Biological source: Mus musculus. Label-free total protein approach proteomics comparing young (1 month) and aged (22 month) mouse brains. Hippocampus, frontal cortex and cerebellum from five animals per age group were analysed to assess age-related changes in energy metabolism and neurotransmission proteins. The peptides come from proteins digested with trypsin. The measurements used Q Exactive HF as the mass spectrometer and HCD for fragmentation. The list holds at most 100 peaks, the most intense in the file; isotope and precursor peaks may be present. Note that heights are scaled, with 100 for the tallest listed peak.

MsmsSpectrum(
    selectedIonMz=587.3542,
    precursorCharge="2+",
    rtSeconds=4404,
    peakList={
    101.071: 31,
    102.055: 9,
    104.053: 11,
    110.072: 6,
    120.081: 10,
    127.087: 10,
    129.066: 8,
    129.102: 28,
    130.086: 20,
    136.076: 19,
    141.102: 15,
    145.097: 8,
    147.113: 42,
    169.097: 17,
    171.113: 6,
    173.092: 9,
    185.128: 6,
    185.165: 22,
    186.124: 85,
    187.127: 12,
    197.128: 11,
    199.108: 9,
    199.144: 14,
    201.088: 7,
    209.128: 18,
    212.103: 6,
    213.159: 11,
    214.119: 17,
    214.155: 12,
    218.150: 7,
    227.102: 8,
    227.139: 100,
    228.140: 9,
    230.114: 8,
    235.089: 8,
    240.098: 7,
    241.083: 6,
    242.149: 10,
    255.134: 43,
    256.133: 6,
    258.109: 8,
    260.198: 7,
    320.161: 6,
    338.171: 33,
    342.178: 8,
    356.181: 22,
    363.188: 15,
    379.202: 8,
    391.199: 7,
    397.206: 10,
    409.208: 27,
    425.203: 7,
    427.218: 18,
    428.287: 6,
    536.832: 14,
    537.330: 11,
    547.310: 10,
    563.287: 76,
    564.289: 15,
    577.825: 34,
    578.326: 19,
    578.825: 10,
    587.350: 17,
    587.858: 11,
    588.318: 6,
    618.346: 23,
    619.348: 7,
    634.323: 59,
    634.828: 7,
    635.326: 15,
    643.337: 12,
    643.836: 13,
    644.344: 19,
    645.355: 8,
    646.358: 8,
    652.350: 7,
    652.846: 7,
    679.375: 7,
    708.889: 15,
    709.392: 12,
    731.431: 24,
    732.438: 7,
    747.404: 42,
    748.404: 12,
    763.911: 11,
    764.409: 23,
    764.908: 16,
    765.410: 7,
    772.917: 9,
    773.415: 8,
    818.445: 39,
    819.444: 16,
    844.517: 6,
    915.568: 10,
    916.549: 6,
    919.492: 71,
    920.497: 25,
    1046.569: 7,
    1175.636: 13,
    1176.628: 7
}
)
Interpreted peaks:
- y(1) +K, 147.113
- y(2) +A, 218.150
- y(9)++, 536.832
- b(2) +TP, 199.108
- b(4) +EV, 427.218
- y(1)-H2O, 129.102
- y(1)-NH3, 130.086
- b(4)-H2O, 409.208
- b(6)-NH3, 679.375
- a(2), 171.113
- parent++, 587.350
- Imm-E, 102.055
- Imm-F, 120.081
- y(9)++ iso1, 537.330
Proposed sequence: TPEVIRLFAK
Chance of being right: 0.90
Lower-ranked matches: n/a
Modifications: none | Elemental formula: C55H92N14O14 | Measured neutral mass: 1172.694 Da | Residues whose order the peaks leave open: E3-V4, I5-F8
Further peaks fit a co-eluting peptide: QEALLAAISEK [z=2] - b(2) 258.109, y(3) 363.188, y(5) 547.310, y(6) 618.346, y(7) 731.431, y(8) 844.517